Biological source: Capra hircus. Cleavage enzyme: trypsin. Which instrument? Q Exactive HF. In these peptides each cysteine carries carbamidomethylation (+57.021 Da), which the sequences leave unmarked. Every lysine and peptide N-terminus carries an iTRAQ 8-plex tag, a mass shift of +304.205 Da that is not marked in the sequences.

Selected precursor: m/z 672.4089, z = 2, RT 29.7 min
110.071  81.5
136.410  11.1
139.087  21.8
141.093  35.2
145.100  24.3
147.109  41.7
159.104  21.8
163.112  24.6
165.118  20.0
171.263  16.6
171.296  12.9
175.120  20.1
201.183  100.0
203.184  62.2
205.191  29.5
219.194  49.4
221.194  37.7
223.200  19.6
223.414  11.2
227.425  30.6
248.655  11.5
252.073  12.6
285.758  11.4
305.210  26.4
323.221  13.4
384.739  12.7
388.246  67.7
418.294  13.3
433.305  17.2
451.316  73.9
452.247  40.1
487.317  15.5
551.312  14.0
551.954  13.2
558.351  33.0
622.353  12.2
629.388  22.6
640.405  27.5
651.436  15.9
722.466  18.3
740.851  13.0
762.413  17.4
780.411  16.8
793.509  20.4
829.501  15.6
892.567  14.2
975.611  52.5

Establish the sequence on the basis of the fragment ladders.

The precursor at m/z 672.4089 with charge 2+ has a neutral mass of 1342.803 Da.

The y series goes from the C-terminus, and its starting value is water plus a proton (19.018):
y1 451.316: +432.298 = K(+304.21)
y3 651.436: +200.120 = a gap (could be L/I + S, or T + V, in either order)
y4 722.466: +71.030 = A
y5 793.509: +71.043 = A
y6 892.567: +99.058 = V
MH+ minus the last y ion: 451.24 = M(+15.99) with the terminal +304.21

b series, N-terminal end first, starting from the mass of a proton (1.007):
b1 452.247: +451.240 = M(+15.99) with the terminal +304.21
b2 551.312: +99.065 = V
b3 622.353: +71.041 = A
b5 780.411: +158.058 = a gap (could be A + S, or G + T, in either order)
Taking water and the last b ion from MH+ leaves 545.39 = a gap (could be K(+304.21) + L/I, in either order)

The complement of y 651.436 lies 87.03 from b 780.411: S
The complement of y 451.316 lies 113.09 from b 780.411: L/I

The match is the peptide M[Oxidation]VAASIK. Its calculated mass is 1342.810 Da. Telling L from I takes more than these masses.

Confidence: 99%
Assignments: cleaved tag at 305.210, y5-18(2+) at 388.246, y1-18 at 433.305, y1 at 451.316, b1 at 452.247, b2-64 at 487.317, b2 at 551.312, b3-64 at 558.351, b3 at 622.353, b4-64 at 629.388, y3 at 651.436, y4 at 722.466, b5-18 at 762.413, b5 at 780.411, y5 at 793.509, b6-64 at 829.501, y6 at 892.567